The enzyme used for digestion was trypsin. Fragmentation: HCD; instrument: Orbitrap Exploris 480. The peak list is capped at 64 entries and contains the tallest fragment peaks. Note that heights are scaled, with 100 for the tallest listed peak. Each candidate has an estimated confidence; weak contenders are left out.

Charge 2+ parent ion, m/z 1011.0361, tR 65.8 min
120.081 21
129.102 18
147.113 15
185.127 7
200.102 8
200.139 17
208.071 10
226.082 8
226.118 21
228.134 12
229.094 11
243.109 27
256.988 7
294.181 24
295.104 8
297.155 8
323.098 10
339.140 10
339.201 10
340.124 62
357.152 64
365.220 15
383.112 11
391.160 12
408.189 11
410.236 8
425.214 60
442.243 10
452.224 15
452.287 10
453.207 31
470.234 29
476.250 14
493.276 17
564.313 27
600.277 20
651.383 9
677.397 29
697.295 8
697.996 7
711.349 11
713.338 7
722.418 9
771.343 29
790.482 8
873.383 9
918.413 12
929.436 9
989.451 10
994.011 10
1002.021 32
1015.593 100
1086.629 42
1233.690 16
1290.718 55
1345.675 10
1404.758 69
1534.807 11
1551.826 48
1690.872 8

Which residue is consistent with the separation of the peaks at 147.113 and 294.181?
Gap of 147.068 observed, consistent with residue mass 147.068 for phenylalanine (F).

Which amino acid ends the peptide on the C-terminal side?
K = lysine.

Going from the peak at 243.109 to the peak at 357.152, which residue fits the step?
They sit 114.043 apart, and that matches asparagine (N) (residue mass 114.043).

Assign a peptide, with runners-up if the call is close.
QNNIFNGFAPQILAQAFK, 0.99

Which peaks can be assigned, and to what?
120.081: imm. F, 129.102: y(1)-H2O, 147.113: y(1), 185.127: internal LA, 200.102: internal AQ, 200.139: internal NI-CO, 226.082: b(2)-NH3, 226.118: internal PQ, 228.134: internal NI, 229.094: internal NN, 243.109: b(2), 294.181: y(2), 297.155: internal APQ, 339.140: b(3)-H2O, 339.201: internal PQI, 340.124: b(3)-NH3, 357.152: b(3), 365.220: y(3), 410.236: internal APQI, 442.243: a(4), 452.224: b(4)-H2O, 452.287: internal PQIL, 453.207: b(4)-NH3, 470.234: b(4), 476.250: y(4)-NH3, 493.276: y(4), 564.313: y(5), 600.277: b(5)-NH3, 651.383: internal PQILAQ, 677.397: y(6), 713.338: b(6)-H2O, 771.343: b(7)-NH3, 790.482: y(7), 918.413: b(8)-NH3, 989.451: b(9)-NH3, 1002.021: precursor-H2O++, 1015.593: y(9), 1086.629: y(10), 1233.690: y(11), 1290.718: y(12), 1404.758: y(13), 1534.807: y(14)-NH3, 1551.826: y(14)

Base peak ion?
mz=1015.593; ion=y(9); description=the last 9 residues (PQILAQAFK), charge 1+